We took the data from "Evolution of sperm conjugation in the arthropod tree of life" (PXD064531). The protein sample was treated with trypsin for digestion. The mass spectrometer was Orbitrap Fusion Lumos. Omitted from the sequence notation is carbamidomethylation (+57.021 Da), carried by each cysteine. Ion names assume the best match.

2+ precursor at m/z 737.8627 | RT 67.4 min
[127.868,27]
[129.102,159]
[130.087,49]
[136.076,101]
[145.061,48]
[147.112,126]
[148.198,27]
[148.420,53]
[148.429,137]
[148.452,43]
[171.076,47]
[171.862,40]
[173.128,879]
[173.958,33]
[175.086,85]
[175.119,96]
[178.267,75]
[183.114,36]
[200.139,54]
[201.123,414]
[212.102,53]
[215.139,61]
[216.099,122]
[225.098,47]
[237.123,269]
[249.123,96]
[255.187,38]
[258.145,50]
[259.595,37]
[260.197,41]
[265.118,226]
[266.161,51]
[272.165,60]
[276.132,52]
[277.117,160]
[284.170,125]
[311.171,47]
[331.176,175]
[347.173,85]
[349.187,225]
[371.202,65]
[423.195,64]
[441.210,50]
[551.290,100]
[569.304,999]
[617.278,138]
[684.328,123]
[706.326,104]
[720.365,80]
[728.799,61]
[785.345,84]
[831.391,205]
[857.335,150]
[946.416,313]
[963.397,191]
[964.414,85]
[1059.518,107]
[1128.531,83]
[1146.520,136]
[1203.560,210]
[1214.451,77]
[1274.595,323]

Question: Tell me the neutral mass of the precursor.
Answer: Taking the proton mass 1.00728 off the m/z and then multiplying by 2 gives 1473.711 Da.

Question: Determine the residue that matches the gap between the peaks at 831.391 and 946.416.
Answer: The gap comes to 115.025. The residue that fits is aspartate (D), residue mass 115.027.

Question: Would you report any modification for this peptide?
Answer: No, none.

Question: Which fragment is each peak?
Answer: y1-H2O at 129.10 | y1-NH3 at 130.09 | internal GS at 145.06 | y1 at 147.11 | a2 at 173.13 | b2-H2O at 183.11 | b2 at 201.12 | internal AGS at 216.10 | internal SH at 225.10 | internal GSL at 258.15 | y2-H2O at 266.16 | y2 at 284.17 | b4-H2O at 311.17 | y3 at 371.20 | internal PTSH at 423.20 | y5-H2O at 551.29 | y5 at 569.30 | y6 at 684.33 | y7 at 831.39 | y8 at 946.42 | y9 at 1059.52 | y10-H2O at 1128.53 | y11 at 1203.56 | y12 at 1274.60

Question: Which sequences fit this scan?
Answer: SIAGSLDFDPTSHK
Match confidence: very strong

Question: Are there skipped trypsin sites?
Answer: The peptide contains none.

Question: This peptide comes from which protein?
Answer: aconitate hydratase (g.37025, A0A1B6G2I2, Cuerna arida), residues 273 to 286.

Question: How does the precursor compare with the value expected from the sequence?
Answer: The error is +0.6 ppm, given a calculated m/z of 737.8623.